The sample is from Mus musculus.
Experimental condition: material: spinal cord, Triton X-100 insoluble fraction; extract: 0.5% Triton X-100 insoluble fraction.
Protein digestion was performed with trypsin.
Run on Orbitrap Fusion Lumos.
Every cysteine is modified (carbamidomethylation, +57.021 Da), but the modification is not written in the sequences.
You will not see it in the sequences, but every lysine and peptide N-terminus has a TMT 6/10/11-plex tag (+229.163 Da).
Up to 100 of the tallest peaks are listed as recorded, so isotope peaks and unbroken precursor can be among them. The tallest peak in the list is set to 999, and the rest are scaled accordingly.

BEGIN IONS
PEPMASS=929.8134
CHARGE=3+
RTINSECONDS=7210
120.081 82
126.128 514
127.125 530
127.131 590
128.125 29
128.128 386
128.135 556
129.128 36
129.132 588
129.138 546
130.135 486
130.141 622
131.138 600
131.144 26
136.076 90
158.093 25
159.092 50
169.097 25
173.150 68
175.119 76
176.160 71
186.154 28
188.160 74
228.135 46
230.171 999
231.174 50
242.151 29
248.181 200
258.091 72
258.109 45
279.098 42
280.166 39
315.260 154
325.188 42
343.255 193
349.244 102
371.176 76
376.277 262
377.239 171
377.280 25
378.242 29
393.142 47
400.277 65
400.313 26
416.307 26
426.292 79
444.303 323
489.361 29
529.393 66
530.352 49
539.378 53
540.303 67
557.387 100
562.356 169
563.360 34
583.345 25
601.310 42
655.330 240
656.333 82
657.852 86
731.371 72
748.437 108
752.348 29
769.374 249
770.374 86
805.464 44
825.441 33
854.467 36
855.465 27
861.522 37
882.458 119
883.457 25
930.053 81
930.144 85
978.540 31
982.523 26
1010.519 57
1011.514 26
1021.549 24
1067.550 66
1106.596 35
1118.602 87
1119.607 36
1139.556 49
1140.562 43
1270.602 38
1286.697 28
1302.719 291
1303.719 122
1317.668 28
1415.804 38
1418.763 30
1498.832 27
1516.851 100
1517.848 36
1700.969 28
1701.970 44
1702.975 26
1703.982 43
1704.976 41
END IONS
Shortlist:
#1 FYDNIQEMVGSRPCIWWK	secure
Modified residues: only the fixed ones
Formula: C123[13C]8H193N29[15N]2O32S2
Monoisotopic mass: 2786.4078 Da
Error: +3.8 ppm
Neutral mass: 2786.418 Da
Order not fixed by the main ion series: G10-R12
Interpreted peaks: imm. F = 120.08; tag reporter = 126.13; tag reporter = 127.13; tag reporter = 127.13; tag reporter = 128.13; tag reporter = 128.13; tag reporter = 128.14; tag reporter = 129.13; tag reporter = 129.13; tag reporter = 129.14; tag reporter = 130.14; tag reporter = 130.14; tag reporter = 131.14; tag reporter = 131.14; imm. Y = 136.08; imm. W = 159.09; tag ion = 230.17; tag ion isotope = 231.17; a1 = 349.24; internal PCI = 371.18; y1 = 376.28; b1 = 377.24; y1 isotope = 377.28; b1 isotope = 378.24; internal YDN = 393.14; b2 = 540.30; y2 = 562.36; y2 isotope = 563.36; b3 = 655.33; b3 isotope = 656.33; y3 = 748.44; b4-NH3 = 752.35; b4 = 769.37; b4 isotope = 770.37; a5 = 854.47; a5 isotope = 855.47; y4 = 861.52; b5 = 882.46; b5 isotope = 883.46; a6 = 982.52; b6 = 1010.52; b6 isotope = 1011.51; y5 = 1021.55; y6 = 1118.60; y6 isotope = 1119.61; b7 = 1139.56; b7 isotope = 1140.56; b8 = 1270.60; y9 = 1418.76